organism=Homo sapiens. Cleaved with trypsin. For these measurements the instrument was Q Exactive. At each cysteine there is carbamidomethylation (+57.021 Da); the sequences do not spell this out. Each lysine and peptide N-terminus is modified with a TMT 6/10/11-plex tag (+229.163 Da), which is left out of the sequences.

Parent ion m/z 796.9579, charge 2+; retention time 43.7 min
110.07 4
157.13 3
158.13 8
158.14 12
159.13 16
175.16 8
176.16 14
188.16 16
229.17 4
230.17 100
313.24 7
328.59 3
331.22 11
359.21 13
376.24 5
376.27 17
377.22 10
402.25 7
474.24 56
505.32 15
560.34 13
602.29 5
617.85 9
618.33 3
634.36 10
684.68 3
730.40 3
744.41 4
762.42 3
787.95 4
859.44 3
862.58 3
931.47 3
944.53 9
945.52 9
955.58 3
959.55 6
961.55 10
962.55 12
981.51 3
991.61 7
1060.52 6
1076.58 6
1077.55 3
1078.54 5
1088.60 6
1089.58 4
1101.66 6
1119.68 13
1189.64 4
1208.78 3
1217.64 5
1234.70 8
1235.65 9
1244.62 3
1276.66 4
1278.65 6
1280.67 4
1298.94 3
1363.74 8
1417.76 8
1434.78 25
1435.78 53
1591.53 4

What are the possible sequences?
EDQKEEK - 0.99

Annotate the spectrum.
230.17 -> tag ion | 474.24 -> b2+ | 376.27 -> y1+ | 505.32 -> y2+ | 359.21 -> b1+ | 1119.68 -> y5+ | 560.34 -> y5++ | 331.22 -> a1+ | 634.36 -> y3+ | 617.85 -> y6++ | 1234.70 -> y6+ | 991.61 -> y4+ | 1088.60 -> b5+ | 959.55 -> b4+ | 1101.66 -> y5-H2O+ | 602.29 -> b3+ | 1217.64 -> b6+ | 787.95 -> precursor-H2O++ | 744.41 -> QKEE internal | 1189.64 -> a6+

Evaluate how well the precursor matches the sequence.
The deviation from the calculated m/z of 796.9586 is -0.8 ppm.